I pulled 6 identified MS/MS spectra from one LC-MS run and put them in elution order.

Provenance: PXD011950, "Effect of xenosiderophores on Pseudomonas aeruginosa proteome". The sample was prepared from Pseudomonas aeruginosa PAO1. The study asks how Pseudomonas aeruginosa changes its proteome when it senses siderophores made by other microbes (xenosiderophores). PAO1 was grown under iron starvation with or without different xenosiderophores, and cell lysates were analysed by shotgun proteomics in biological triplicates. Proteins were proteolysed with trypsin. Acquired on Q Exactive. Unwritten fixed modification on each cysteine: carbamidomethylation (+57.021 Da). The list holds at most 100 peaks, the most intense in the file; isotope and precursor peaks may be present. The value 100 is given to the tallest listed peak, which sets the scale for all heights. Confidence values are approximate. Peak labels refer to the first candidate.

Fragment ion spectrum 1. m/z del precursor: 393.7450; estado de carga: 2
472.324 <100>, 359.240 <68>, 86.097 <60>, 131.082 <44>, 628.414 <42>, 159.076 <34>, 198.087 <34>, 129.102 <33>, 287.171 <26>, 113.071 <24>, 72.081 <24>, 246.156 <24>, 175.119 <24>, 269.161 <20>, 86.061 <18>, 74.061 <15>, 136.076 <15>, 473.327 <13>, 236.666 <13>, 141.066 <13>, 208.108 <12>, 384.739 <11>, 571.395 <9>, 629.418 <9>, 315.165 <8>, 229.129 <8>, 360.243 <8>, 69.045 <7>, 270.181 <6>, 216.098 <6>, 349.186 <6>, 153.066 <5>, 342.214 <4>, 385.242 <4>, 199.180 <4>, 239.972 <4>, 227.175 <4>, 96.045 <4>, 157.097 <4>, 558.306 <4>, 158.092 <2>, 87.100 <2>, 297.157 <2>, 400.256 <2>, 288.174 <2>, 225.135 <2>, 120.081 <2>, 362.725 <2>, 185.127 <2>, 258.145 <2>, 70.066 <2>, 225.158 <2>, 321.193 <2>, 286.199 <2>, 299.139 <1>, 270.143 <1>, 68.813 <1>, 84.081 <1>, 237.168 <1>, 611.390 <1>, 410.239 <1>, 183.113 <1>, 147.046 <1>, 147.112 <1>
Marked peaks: y1 +R = 175.119, y2 +A = 246.156, y3 +I = 359.240, y4 +I = 472.324, y4(2+) = 236.666, y5 +V = 571.395, y5(2+) = 286.199, y6 +G = 628.414, b2 +GT = 159.076, b3 +G = 216.098, b4 +V = 315.165, y1-NH3 = 158.092, y2-NH3 = 229.129, y3-NH3 = 342.214, y6-NH3 = 611.390, b2-H2O = 141.066, b3-H2O = 198.087, b4-H2O = 297.157, b5-H2O = 410.239, a2 = 131.082, a4 = 287.171, p-H2O(2+) = 384.739, internal-GV-CO = 129.102, internal-GV = 157.097, internal-IA = 185.127, internal-II-CO = 199.180, internal-II = 227.175, internal-TGV = 258.145, internal-GVI = 270.181, imm V = 72.081, imm T = 74.061, imm L/I = 86.097, imm L/I iso1 = 87.100, y4(2+) iso1 = 237.168, a4 iso1 = 288.174, y3 iso1 = 360.243, p-H2O(2+) iso1 = 385.242, y4 iso1 = 473.327, y6 iso1 = 629.418
Peptide matches:
  GTGVIIAR (0.99)
Error: -0.6 ppm
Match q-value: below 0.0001
Protein's organism: Pseudomonas aeruginosa

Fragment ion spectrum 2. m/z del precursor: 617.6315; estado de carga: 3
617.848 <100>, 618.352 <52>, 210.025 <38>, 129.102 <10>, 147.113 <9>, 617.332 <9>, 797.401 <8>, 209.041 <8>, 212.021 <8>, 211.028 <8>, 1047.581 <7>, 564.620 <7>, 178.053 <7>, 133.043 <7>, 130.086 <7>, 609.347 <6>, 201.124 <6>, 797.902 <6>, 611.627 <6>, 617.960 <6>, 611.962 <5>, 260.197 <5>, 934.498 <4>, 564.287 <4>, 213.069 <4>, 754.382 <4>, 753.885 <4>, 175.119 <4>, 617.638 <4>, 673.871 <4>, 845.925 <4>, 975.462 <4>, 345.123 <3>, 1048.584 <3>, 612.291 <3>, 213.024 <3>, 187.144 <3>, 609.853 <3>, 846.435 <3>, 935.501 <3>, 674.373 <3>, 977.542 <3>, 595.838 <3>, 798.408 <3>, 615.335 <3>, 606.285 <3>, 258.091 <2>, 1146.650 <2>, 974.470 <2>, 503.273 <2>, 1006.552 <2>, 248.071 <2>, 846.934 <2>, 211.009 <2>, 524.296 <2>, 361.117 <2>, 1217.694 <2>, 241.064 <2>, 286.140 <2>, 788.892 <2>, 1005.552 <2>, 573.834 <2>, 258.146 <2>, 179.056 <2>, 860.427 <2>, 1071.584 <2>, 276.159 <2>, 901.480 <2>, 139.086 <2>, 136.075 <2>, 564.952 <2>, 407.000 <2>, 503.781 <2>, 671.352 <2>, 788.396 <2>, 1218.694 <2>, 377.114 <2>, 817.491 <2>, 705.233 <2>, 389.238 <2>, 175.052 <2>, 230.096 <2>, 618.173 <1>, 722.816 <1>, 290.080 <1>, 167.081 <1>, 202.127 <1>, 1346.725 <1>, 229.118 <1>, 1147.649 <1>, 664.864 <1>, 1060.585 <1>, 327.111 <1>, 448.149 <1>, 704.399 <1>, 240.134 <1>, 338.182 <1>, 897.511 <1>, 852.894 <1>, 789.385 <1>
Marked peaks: y1 +K = 147.113, y2 +E = 276.159, y3 +L = 389.238, y5 +PE = 615.335, y7 +YR = 934.498, y8 +L = 1047.581, y8(2+) = 524.296, y9 +V = 1146.650, y9(2+) = 573.834, y10 +A = 1217.694, y10(2+) = 609.347, y11 +E = 1346.725, y11(2+) = 673.871, y12(2+) +C = 753.885, y13(2+) +S = 797.401, y14(2+) +P = 845.925, y14(3+) = 564.287, b2 +CP = 258.091, b3 +S = 345.123, b6 +CEA = 705.233, b14(2+) = 852.894, y1-H2O = 129.102, y1-NH3 = 130.086, y2-H2O = 258.146, y11-H2O(2+) = 664.864, y13-H2O(2+) = 788.396, y13-NH3(2+) = 788.892, b3-H2O = 327.111, b12-H2O(2+) = 722.816, a1 = 133.043, a2 = 230.096, p-H2O(3+) = 611.627, internal-CEA = 361.117, internal-SCE = 377.114, internal-SCEA = 448.149, imm Y = 136.075, y14(3+) iso1 = 564.620, y14(3+) iso2 = 564.952, y10(2+) iso1 = 609.853, p-H2O(3+) iso1 = 611.962, p-H2O(3+) iso2 = 612.291, y11(2+) iso1 = 674.373, y12(2+) iso1 = 754.382, y13(2+) iso1 = 797.902, y13(2+) iso2 = 798.408, y14(2+) iso1 = 846.435, y14(2+) iso2 = 846.934, y7 iso1 = 935.501, y8 iso1 = 1048.584, y9 iso1 = 1147.649, y10 iso1 = 1218.694
Peptide matches:
  CPSCEAVLYRPELEK (0.99)
Error: +1.3 ppm
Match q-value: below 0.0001
Protein's organism: Pseudomonas aeruginosa

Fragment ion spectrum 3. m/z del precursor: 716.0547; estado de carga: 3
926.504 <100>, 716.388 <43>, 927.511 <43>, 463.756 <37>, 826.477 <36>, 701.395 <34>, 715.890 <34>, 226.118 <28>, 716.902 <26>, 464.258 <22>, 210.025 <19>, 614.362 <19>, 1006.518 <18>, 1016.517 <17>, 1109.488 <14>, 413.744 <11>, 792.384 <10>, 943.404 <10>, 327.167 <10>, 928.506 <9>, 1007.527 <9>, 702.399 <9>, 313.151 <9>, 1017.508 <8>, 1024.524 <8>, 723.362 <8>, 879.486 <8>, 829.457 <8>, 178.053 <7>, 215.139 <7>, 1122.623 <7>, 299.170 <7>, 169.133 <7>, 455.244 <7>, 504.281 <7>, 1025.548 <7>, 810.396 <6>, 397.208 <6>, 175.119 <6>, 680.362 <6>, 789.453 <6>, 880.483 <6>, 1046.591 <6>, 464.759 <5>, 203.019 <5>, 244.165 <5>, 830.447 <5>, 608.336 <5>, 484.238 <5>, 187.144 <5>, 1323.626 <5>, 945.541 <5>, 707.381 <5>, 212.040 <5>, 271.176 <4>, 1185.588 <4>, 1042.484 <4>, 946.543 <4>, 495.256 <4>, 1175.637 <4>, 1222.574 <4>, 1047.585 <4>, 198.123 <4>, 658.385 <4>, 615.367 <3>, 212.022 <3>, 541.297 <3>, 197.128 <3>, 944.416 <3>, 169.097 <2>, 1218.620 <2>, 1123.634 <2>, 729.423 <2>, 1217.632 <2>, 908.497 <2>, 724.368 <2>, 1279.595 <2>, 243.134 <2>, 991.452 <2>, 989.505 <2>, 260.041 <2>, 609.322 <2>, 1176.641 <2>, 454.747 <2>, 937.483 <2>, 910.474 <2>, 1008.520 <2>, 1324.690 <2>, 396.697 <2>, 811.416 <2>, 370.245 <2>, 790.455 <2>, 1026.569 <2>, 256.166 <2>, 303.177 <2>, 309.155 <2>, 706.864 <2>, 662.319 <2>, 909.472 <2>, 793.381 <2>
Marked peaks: y1 +R = 175.119, y2 +Q = 303.177, y5 +PTL = 614.362, y6 +S = 701.395, y7 +Q = 829.457, y8 +P = 926.504, y8(2+) = 463.756, y10 +PV = 1122.623, y12 +DS = 1324.690, b2 +LT = 215.139, b5 +PQT = 541.297, b10 = 1024.524, y5-NH3(2+) = 299.170, y8-H2O = 908.497, y8-NH3 = 909.472, y8-H2O(2+) = 454.747, y8-NH3(2+) = 455.244, y9-H2O(2+) = 504.281, b2-H2O = 197.128, b10-H2O = 1006.518, a2 = 187.144, internal-PA = 169.097, internal-PQ-CO = 198.123, internal-PQ = 226.118, internal-TPQ-H2O = 309.155, internal-PQS = 313.151, internal-TPQ = 327.167, internal-PALD = 397.208, internal-PALDS = 484.238, internal-PQTPA = 495.256, internal-PQTPAL = 608.336, y8(2+) iso1 = 464.258, y8(2+) iso2 = 464.759, y5 iso1 = 615.367, y6 iso1 = 702.399, y8-NH3 iso1 = 910.474, b10-H2O iso1 = 1007.527, y10 iso1 = 1123.634
Peptide matches:
  LTPQTPALDSPVPQSPTLQR (0.99)
Error: -0.3 ppm
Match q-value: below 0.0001
Protein's organism: Pseudomonas aeruginosa
Apparently also in the isolation window: AAIETGVATLPYPK/2 at m/z 715.90, with y2 = 244.165, b3 = 256.166, y7 = 789.453, b10 = 927.511, y9 = 945.541, y10 = 1046.591

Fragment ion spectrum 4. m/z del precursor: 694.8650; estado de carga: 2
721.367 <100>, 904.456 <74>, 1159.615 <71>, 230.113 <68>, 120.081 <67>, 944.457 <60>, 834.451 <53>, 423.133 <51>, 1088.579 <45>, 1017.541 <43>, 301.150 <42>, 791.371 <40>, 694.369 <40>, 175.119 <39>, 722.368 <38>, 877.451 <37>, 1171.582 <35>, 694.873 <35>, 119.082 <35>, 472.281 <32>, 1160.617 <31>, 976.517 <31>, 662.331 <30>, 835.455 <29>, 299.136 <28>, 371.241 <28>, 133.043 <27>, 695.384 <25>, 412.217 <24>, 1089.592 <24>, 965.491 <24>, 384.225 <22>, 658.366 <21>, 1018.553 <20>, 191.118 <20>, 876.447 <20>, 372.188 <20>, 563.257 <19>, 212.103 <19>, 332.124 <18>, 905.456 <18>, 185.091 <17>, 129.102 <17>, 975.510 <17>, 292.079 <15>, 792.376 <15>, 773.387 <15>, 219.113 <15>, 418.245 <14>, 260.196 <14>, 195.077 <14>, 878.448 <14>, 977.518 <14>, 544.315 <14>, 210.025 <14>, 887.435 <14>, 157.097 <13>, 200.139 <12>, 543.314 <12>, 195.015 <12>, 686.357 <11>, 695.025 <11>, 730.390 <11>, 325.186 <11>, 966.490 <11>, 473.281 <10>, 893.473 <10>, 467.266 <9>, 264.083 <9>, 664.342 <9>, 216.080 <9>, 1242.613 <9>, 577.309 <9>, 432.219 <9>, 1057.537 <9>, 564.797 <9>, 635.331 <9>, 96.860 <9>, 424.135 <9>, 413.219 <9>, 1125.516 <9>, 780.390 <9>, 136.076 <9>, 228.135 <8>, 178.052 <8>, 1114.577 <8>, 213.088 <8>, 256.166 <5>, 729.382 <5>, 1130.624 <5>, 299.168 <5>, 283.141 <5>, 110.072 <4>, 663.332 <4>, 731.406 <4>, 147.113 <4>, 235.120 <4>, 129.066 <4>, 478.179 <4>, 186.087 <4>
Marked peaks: y1 +R = 175.119, y3 +QE = 432.219, y4 +M = 563.257, y5 +V = 662.331, y6 +E = 791.371, y7 +L = 904.456, y8 +L = 1017.541, y9 +A = 1088.579, y10 +A = 1159.615, b2 +TQ = 230.113, b3 +A = 301.150, b4 +A = 372.188, y7-NH3 = 887.435, y11-H2O(2+) = 635.331, b2-H2O = 212.103, b2-NH3 = 213.088, b3-H2O = 283.141, b5-H2O = 467.266, p-NH3(2+) = 686.357, internal-AAL = 256.166, internal-QAAL = 384.225, y5 iso1 = 663.332, y6 iso1 = 792.376, y7 iso1 = 905.456, y8 iso1 = 1018.553, y9 iso1 = 1089.592, y10 iso1 = 1160.617
Peptide matches:
  TQAALLEVMQER (0.99)
Error: +1.8 ppm
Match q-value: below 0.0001
Protein's organism: Pseudomonas aeruginosa
Apparently also in the isolation window: SPNIVFADAPDLK/2 at m/z 693.87, with y1 = 147.113, b2 = 185.091, y2 = 260.196, b3 = 299.136, b4 = 412.217, y5 = 543.314, y7 = 729.382, y8 = 876.447, y9 = 975.510

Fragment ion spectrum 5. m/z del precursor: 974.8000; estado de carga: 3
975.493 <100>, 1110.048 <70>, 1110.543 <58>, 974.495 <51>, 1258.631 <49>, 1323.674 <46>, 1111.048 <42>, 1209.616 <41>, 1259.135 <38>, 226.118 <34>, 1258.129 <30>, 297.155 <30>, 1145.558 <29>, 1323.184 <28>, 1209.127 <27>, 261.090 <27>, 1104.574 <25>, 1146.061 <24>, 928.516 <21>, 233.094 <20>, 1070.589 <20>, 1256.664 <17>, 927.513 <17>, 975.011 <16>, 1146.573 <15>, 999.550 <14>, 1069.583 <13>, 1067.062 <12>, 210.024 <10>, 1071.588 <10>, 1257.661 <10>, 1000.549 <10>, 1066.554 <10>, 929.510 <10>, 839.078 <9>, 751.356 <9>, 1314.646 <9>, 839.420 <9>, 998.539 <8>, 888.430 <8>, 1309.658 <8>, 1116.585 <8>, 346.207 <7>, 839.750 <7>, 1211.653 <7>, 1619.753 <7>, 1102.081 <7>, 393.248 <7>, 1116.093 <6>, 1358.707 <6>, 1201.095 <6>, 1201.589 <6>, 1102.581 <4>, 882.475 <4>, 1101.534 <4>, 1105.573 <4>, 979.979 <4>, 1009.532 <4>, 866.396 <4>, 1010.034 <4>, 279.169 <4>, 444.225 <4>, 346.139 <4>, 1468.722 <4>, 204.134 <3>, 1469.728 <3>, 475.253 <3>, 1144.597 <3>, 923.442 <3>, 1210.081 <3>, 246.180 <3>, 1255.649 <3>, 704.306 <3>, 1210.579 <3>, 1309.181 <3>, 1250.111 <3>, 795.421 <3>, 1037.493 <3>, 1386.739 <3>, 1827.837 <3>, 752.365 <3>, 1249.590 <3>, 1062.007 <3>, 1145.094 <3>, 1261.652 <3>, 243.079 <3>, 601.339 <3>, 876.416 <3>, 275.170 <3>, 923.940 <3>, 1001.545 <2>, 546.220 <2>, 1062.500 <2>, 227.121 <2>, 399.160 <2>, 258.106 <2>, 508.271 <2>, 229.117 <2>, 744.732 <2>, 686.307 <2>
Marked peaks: y2 +VK = 246.180, y3 +F = 393.248, y4 +D = 508.271, y6 +NE = 751.356, y7 +D = 866.396, y16(2+) = 923.442, y17(2+) +I = 979.979, y19(2+) +PY = 1110.048, y20(2+) +A = 1145.558, y22(2+) +PQ = 1258.129, y22(3+) = 839.078, b2 +EM = 261.090, b6 = 704.306, y16-H2O = 1827.837, y19-NH3(2+) = 1101.534, y21-NH3(2+) = 1201.095, y22-NH3(2+) = 1249.590, b2-H2O = 243.079, a2 = 233.094, internal-PQA = 297.155, internal-FPQA = 444.225, internal-PYIAR = 601.339, y6 iso1 = 752.365, y16(2+) iso1 = 923.940, y19(2+) iso1 = 1110.543, y19(2+) iso2 = 1111.048, y20(2+) iso1 = 1146.061, y21-NH3(2+) iso1 = 1201.589, y22(2+) iso1 = 1258.631, y22(2+) iso2 = 1259.135
Peptide matches:
  EMFPQAPYIARPGNINAWDNEDFVK (0.90)
Error: -0.9 ppm
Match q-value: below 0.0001
Protein's organism: Pseudomonas aeruginosa

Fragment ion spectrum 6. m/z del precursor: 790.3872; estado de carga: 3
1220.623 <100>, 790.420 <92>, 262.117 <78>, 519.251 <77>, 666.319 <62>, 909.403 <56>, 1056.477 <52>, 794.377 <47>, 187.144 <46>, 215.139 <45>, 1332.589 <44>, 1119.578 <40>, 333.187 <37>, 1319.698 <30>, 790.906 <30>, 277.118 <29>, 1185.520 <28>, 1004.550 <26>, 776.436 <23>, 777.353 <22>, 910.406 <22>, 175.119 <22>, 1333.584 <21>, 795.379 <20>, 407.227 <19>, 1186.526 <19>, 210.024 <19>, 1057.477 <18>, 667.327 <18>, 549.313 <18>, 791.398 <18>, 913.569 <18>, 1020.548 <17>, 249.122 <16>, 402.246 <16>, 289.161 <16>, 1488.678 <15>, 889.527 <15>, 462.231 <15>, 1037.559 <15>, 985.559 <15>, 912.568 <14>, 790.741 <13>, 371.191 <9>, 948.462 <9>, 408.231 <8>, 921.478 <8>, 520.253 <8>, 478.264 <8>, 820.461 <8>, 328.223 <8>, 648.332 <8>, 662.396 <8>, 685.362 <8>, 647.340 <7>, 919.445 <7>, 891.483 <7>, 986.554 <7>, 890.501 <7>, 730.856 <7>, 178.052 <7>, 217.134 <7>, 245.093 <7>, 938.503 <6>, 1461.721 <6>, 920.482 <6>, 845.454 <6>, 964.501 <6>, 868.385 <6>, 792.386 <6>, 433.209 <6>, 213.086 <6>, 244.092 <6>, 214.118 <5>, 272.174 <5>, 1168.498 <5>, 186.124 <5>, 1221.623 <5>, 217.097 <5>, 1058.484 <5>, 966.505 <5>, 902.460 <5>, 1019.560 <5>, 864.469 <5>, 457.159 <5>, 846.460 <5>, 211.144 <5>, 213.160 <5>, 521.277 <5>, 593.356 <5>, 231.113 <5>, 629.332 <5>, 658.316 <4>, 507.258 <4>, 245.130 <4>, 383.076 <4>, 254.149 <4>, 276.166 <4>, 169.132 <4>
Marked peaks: y1 +R = 175.119, y2 +T = 276.166, y3 +G = 333.187, y4 +E = 462.231, y5 +G = 519.251, y6 +F = 666.319, y7 +Q = 794.377, y8 +D = 909.403, y9 +F = 1056.477, y10 +E = 1185.520, y11 +F = 1332.589, y13 +GV = 1488.678, b2 +TI = 215.139, b3 +L = 328.223, b6 +WNG = 685.362, b9 +PVG = 938.503, y7-NH3 = 777.353, y10-NH3 = 1168.498, b8-NH3 = 864.469, b9-NH3 = 921.478, b10-H2O = 1019.560, b10-NH3 = 1020.548, a2 = 187.144, internal-DQ = 244.092, internal-FE-CO = 249.122, internal-GPV = 254.149, internal-FE = 277.118, internal-GVFE = 433.209, internal-PVGVFE = 629.332, y5 iso1 = 520.253, y6 iso1 = 667.327, y7 iso1 = 795.379, y8 iso1 = 910.406, y9 iso1 = 1057.477, y9 iso2 = 1058.484, y10 iso1 = 1186.526, y11 iso1 = 1333.584
Peptide matches:
  TILWNGPVGVFEFDQFGEGTR (0.99)
Error: -3.8 ppm
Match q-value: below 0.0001
Protein's organism: Pseudomonas aeruginosa
Apparently also in the isolation window: FNVTDDLNLFLGGR/2 at m/z 790.91, with b2 = 262.117, y3 = 289.161, y4 = 402.246, y5 = 549.313, y6 = 662.396, y7 = 776.436, y8 = 889.527, y9 = 1004.550, y10 = 1119.578, y11 = 1220.623, y12 = 1319.698